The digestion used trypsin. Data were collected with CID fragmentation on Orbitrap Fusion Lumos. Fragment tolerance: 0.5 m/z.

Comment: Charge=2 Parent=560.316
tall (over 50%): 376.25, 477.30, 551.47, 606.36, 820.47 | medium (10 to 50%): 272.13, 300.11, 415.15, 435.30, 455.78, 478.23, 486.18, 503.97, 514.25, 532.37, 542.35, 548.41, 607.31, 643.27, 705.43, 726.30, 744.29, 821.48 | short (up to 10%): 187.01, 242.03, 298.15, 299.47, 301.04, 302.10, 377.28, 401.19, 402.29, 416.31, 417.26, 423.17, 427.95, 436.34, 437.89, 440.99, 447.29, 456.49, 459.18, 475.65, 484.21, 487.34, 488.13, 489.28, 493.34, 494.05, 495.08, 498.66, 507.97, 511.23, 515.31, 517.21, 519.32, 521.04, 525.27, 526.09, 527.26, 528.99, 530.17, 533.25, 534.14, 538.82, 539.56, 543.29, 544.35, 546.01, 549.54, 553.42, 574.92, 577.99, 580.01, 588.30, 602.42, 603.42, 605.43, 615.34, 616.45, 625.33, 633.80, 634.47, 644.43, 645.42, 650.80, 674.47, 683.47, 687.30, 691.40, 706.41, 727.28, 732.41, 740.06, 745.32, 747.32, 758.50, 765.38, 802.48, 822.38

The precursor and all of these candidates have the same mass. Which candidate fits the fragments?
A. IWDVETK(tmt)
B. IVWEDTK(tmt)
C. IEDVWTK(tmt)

Option A, IWDVETK(tmt).

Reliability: near certain, 99%
Marked peaks: y1 = 376.25; y2 = 477.30; y3 = 606.36; y4 = 705.43; y5 = 820.47; y6^2+ = 503.97; b2 = 300.11; b3 = 415.15; b4 = 514.25; b5 = 643.27; b6 = 744.29; y3-H2O = 588.30; b5-H2O = 625.33; b6-H2O = 726.30; a2 = 272.13; precursor-H2O^2+ = 551.47; y1 iso1 = 377.28; b3 iso1 = 416.31; y2 iso1 = 478.23; b4 iso1 = 515.31; y3 iso1 = 607.31; b5 iso1 = 644.43; y4 iso1 = 706.41; b6-H2O iso1 = 727.28; b6 iso1 = 745.32; y5 iso1 = 821.48